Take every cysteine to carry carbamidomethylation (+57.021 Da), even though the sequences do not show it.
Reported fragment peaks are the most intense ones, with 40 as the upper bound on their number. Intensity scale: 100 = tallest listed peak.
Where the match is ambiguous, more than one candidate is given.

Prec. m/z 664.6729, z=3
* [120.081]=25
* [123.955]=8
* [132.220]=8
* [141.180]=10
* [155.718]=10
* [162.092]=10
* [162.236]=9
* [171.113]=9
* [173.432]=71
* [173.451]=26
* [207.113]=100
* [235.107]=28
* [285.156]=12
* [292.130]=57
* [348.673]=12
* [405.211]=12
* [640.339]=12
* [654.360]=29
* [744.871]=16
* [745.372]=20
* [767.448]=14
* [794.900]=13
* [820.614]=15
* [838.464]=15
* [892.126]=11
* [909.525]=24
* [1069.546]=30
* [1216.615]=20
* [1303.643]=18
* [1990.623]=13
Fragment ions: 654.360 y5; 767.448 y6 +L; 838.464 y7 +A; 909.525 y8 +A; 1069.546 y9 +C; 1216.615 y10 +F; 1303.643 y11 +S; 744.871 y13++ +GQ; 235.107 b2 +SF; 292.130 b3 +G; 405.211 b4 +L; 207.113 a2; 171.113 internal-GL; 285.156 internal-VGQ; 120.081 Imm-F; 745.372 y13++ M+1
Suggested sequence: SFGLVGQSFCAALHQELK
Conf.: 99%
Molecular formula: C89H138N24O26S; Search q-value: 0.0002; Protein match: Gamma-tubulin complex component 3 (Tubgcp3, P58854); Position in protein: 314-331; Organism: Mus musculus; Precursor neutral mass: 1990.997 Da; Order taken from the database: S1-F2, G6-Q7, H14-K18

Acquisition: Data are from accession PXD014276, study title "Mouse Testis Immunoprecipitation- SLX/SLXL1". Species sampled: Mus musculus. Immunoprecipitation of SLX/SLXL1 from mouse testis lysate followed by mass spectrometry. Testes from wild type, Slx knockout, Slxl1 knockout and double knockout males were compared to identify interacting proteins. The protein sample was treated with trypsin for digestion. MS/MS fragmentation: HCD.